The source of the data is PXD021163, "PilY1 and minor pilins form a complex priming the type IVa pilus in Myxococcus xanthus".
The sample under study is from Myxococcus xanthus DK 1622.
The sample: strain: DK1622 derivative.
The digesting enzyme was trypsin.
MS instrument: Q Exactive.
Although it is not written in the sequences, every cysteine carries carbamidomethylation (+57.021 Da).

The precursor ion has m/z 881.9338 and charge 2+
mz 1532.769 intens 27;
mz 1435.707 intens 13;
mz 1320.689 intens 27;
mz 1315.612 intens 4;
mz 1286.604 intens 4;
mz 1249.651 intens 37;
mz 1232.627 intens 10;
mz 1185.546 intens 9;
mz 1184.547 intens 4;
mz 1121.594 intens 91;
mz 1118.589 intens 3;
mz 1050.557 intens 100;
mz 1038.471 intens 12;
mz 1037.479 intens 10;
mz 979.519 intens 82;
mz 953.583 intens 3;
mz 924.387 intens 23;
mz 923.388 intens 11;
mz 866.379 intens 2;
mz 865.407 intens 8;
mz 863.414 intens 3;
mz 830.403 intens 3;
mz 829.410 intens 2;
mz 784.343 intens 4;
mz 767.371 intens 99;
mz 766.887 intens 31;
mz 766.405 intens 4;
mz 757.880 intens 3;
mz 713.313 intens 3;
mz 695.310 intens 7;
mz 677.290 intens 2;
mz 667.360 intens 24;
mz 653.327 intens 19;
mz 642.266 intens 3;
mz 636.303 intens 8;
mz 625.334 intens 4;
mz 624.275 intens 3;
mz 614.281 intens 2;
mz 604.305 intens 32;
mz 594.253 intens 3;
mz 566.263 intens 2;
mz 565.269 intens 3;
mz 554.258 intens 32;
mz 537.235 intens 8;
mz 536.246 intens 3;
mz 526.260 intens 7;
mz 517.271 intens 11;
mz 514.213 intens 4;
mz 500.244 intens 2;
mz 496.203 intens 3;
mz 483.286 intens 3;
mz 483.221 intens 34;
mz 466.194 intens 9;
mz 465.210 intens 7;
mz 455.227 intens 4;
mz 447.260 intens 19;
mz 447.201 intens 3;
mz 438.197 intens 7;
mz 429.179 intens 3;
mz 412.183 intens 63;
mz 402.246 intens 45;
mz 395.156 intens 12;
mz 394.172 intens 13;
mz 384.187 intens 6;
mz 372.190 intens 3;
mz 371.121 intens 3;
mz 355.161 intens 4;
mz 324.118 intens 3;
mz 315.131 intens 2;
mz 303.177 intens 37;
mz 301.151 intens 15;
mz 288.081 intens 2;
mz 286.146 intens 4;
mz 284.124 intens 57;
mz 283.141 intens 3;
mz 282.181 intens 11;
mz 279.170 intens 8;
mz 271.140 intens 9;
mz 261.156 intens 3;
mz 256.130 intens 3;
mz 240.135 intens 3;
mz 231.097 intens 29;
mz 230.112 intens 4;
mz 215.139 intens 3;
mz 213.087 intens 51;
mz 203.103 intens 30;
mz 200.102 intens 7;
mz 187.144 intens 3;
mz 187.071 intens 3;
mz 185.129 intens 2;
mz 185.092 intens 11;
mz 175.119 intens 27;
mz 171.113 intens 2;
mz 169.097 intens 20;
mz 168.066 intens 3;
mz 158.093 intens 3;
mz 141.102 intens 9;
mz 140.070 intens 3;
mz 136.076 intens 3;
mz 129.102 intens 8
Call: TEPDAQAAVLYSDVGAR
Confidence: very strong, 99%
Modifications: none
Calculated monoisotopic mass: 1761.8533 Da
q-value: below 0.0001
Protein: GNAT family N-acetyltransferase (MXAN_6093, Q1CZE5)
Residues: 166-182
Measured neutral mass: 1761.853 Da
Order not shown by the fragments: T1-E2, V9-L10, G15-A16
Assignments: 175.119 [y1] | 303.177 [y3] | 402.246 [y4] | 517.271 [y5] | 604.305 [y6] | 767.371 [y7] | 979.519 [y9] | 1050.557 [y10] | 1121.594 [y11] | 1249.651 [y12] | 625.334 [y12(2+)] | 1320.689 [y13] | 1435.707 [y14] | 1532.769 [y15] | 766.887 [y15(2+)] | 231.097 [b2] | 514.213 [b5] | 642.266 [b6] | 713.313 [b7] | 784.343 [b8] | 158.093 [y1-17] | 500.244 [y5-17] | 1232.627 [y12-17] | 757.880 [y15-18(2+)] | 213.087 [b2-18] | 496.203 [b5-18] | 865.407 [b9-18] | 203.103 [a2] | 614.281 [a6] | 171.113 [int(AV)] | 187.071 [int(DA)] | 200.102 [int(AQ)] | 271.140 [int(AQA)] | 284.124 [int(PDA)] | 315.131 [int(DAQ)] | 412.183 [int(PDAQ)] | 447.260 [int(AVLY)] | 483.221 [int(PDAQA)] | 554.258 [int(PDAQAA)] | 136.076 [imm. Y]